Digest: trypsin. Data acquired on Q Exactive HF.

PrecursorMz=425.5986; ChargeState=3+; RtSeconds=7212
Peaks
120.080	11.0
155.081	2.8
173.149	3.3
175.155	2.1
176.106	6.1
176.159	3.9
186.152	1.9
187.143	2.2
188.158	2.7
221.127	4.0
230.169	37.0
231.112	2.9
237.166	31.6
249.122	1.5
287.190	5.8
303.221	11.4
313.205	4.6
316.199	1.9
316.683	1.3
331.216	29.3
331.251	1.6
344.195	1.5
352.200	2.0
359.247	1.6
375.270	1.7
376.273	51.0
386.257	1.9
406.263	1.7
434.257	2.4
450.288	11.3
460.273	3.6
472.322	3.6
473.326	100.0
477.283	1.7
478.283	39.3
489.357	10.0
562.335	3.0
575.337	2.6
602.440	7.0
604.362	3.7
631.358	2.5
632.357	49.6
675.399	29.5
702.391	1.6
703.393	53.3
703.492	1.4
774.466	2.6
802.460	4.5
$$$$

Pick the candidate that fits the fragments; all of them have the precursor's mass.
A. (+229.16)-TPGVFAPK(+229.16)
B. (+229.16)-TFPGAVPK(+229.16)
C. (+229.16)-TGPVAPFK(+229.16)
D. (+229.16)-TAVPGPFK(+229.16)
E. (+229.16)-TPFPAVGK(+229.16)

(B)
The b and y ions that match come to 5 for A, 9 for B, 2 for C, 3 for D and 3 for E.

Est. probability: 99%
Annotated peaks:
| m/z | ion |
|---|---|
| 376.273 | y1+ |
| 473.326 | y2+ |
| 237.166 | y2++ |
| 331.216 | b1+ |
| 478.283 | b2+ |
| 575.337 | b3+ |
| 632.357 | b4+ |
| 703.393 | b5+ |
| 802.460 | b6+ |
| 359.247 | y1-NH3+ |
| 460.273 | b2-H2O+ |
| 303.221 | a1+ |
| 450.288 | a2+ |
| 604.362 | a4+ |
| 675.399 | a5+ |
| 774.466 | a6+ |
| 155.081 | int(PG) |
| 120.080 | immonium F |
| 230.169 | whole tag |